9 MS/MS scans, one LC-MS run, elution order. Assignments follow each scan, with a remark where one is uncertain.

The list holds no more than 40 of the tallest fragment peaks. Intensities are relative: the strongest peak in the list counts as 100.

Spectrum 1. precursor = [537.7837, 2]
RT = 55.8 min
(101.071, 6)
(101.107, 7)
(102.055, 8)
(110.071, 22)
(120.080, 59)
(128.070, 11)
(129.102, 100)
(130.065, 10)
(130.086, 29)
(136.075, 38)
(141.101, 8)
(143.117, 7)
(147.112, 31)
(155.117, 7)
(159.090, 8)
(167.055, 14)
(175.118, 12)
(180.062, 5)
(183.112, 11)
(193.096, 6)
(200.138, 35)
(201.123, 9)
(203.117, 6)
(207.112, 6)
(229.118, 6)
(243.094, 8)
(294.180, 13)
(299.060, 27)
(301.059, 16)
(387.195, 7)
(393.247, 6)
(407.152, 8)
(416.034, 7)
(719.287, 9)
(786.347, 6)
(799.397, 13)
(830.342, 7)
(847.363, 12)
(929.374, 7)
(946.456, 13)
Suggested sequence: KFGGYEVFK - high, 99%
Explained intensity: 53%; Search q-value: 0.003
Annotated peaks: y1 147.11; y2 294.18; y3 393.25; y7 799.40; y8 946.46; y1-H2O 129.10; y1-NH3 130.09; a1 101.11; int GGYE 407.15; immonium E 102.06; immonium F 120.08; immonium Y 136.08

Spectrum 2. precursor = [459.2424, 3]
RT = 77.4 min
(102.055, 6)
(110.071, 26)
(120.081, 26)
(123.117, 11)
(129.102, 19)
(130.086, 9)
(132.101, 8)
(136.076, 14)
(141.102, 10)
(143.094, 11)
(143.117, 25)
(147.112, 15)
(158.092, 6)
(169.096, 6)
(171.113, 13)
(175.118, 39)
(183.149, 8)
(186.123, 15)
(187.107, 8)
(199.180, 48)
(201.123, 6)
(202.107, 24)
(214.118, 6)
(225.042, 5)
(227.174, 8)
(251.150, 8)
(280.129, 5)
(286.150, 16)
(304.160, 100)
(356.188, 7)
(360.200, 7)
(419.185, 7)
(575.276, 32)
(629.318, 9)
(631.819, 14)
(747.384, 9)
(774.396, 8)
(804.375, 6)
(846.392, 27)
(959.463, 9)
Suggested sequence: IINVVGEPIDER plus a sodium ion in place of a proton (+21.982 Da), site not determined - fairly high, 90%
Annotated peaks: y1 175.12; y2 304.16; y3 419.19; y5 629.32; y10++ 575.28; y11++ 631.82; b2 227.17; y1-NH3 158.09; y2-H2O 286.15; a2 199.18; int NV-CO 186.12; int NV 214.12; immonium E 102.06

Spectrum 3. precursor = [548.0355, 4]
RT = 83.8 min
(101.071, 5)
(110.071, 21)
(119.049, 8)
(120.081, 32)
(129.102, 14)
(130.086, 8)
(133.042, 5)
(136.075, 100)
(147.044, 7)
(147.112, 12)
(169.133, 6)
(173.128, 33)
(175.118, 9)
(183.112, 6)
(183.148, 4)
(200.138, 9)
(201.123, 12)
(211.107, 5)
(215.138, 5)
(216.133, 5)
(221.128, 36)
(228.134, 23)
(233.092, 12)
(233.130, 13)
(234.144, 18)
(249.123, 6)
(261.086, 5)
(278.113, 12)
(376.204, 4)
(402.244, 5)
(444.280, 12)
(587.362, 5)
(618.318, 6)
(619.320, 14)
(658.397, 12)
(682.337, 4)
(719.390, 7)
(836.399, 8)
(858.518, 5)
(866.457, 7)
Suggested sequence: TFVGHTNDVLSC(+57.02)SIAK(+57.02)NLR - low, 40%
Annotated peaks: y1 175.12; y3 402.24; y4 587.36; y5 658.40; y7 858.52; b2 249.12; a2 221.13; immonium H 110.07; immonium F 120.08; immonium C(cam) 133.04

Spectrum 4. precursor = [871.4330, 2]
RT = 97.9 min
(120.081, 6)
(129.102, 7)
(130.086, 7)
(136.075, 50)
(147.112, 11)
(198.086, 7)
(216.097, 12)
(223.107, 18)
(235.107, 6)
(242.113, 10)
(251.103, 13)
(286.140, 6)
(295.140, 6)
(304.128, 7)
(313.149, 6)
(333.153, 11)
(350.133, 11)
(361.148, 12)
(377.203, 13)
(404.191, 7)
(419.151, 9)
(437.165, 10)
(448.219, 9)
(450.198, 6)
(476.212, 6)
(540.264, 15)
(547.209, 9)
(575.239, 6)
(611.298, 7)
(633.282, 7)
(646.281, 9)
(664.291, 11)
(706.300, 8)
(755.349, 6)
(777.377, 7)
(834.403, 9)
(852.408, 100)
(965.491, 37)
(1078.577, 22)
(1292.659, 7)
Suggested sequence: none found

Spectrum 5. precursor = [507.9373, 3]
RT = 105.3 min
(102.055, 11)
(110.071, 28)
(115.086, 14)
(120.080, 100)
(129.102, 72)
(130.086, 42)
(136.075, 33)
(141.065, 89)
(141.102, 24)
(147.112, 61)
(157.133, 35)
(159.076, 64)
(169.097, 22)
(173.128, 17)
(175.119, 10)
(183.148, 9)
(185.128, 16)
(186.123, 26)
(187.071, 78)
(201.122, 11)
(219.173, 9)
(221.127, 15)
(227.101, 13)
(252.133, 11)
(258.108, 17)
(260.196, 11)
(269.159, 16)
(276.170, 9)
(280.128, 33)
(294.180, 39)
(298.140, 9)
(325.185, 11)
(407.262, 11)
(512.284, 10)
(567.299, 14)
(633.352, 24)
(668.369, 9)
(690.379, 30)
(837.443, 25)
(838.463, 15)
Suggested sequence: ADALEK(+57.02)FGPELFK - medium, 70%
Annotated peaks: y1 147.11; y2 294.18; y3 407.26; y5 633.35; y6 690.38; y7 837.44; y11++ 668.37; b2 187.07; b3 258.11; y1-H2O 129.10; y1-NH3 130.09; y2-H2O 276.17; y9-H2O++ 567.30; a2 159.08; int AL-CO 157.13; int AL 185.13; int PE 227.10; immonium E 102.06; immonium F 120.08

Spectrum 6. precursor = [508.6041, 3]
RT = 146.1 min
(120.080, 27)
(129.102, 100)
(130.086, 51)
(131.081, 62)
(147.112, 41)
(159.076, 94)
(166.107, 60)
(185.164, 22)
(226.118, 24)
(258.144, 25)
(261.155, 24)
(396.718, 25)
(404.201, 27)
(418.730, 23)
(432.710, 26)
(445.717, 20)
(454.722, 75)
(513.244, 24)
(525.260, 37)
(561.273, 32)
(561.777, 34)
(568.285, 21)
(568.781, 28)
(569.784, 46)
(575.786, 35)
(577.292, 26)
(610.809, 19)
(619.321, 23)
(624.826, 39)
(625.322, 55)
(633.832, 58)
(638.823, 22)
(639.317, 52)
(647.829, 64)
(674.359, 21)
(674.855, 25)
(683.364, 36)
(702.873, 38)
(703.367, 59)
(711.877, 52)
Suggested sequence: SAVLKIEELNLEK and a calcium ion in place of two protons (+37.947 Da), position not fixed by the fragments - fairly high, 90%
Annotated peaks: y1 147.11; y8++ 513.24; y9++ 577.29; y10++ 633.83; y11++ 683.36; b2 159.08; b3 258.14; b8++ 454.72; b10++ 568.29; b11++ 624.83; y1-H2O 129.10; y1-NH3 130.09; y9-NH3++ 568.78; y10-NH3++ 625.32; y11-H2O++ 674.36; y11-NH3++ 674.86; b8-H2O++ 445.72; a2 131.08

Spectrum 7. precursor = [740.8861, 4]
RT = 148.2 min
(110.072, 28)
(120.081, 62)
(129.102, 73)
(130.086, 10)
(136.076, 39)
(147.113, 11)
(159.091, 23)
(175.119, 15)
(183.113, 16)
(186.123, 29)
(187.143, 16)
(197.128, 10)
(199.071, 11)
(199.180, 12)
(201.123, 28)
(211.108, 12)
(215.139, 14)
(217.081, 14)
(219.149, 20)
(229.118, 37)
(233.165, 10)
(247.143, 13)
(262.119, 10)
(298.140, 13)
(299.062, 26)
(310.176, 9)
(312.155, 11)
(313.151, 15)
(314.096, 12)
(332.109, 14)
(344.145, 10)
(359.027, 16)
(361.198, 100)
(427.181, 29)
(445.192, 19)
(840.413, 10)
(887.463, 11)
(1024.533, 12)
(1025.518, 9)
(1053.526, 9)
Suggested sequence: LEDTIIGKPN(+0.98)VLTYDYVHNALIDWR as its M+1 isotope - very low, 35%; else LEDTIIGKPNVLTYDYVHNALIDWR as its M+2 isotope - very low, 25%
Annotated peaks under the best match: y1 175.12; y2 361.20; y7 887.46; y8 1024.53; a2 215.14; int PN(+0.98)V 312.16; immonium H 110.07; immonium Y 136.08; immonium W 159.09

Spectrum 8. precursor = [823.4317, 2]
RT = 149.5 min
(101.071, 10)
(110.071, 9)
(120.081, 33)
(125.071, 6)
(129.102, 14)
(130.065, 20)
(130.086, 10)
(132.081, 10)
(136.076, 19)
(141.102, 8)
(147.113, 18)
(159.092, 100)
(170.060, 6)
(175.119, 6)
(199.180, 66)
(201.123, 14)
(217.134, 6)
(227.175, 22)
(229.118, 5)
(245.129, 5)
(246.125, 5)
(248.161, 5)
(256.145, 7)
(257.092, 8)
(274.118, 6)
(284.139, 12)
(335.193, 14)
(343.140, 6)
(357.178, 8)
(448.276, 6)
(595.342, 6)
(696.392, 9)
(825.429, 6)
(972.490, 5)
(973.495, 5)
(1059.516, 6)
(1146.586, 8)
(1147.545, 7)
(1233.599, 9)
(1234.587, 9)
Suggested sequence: LIWATSFETFLSTK as its M+2 isotope - fairly high, 90%
Explained intensity: 62%
Annotated peaks: y1 147.11; y2 248.16; y3 335.19; y4 448.28; y5 595.34; y6 696.39; y7 825.43; y8 972.49; b2 227.18; y1-H2O 129.10; y1-NH3 130.09; a2 199.18; int LS 201.12; immonium F 120.08; immonium W 159.09; y8 isotope 973.50

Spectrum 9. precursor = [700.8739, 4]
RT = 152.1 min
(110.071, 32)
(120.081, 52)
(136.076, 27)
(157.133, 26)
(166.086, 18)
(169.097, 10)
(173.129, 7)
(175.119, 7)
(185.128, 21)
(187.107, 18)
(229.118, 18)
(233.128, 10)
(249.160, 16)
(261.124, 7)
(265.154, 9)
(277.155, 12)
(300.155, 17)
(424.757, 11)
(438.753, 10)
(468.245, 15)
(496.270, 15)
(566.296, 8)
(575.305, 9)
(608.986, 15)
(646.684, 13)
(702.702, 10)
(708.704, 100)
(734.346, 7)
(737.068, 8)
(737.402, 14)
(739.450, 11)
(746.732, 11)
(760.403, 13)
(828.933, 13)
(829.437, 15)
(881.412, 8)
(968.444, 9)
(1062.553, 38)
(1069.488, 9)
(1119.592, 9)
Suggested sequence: LREVLAGHDGTWIAHPAIADIALDVF - fairly high, 90%
Explained intensity: 70%; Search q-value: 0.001
Annotated peaks: y1 166.09; y2 265.15; b7 739.45; b8++ 438.75; b9++ 496.27; b11++ 575.31; b14++ 760.40; b15++ 828.93; b17+++ 608.99; b18+++ 646.68; b20++ 1062.55; b20+++ 708.70; b11-H2O++ 566.30; int LA-CO 157.13; int PA 169.10; int LA 185.13; int EV 229.12; int IAD 300.16; int PAIAD 468.25; immonium H 110.07; immonium F 120.08; b15++ isotope 829.44

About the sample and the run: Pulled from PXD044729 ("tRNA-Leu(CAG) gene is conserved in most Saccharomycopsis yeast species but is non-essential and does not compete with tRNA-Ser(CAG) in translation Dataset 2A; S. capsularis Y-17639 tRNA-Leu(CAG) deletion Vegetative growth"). The sample derives from Saccharomycopsis capsularis. The sample: strain: NRRL Y-17639; genotype: tRNA-Leu(CAG) deletion; material: cells; medium: YPD agar; time: 3 days vegetative growth. Proteolysis: trypsin. Run on Q Exactive, fragmented with HCD.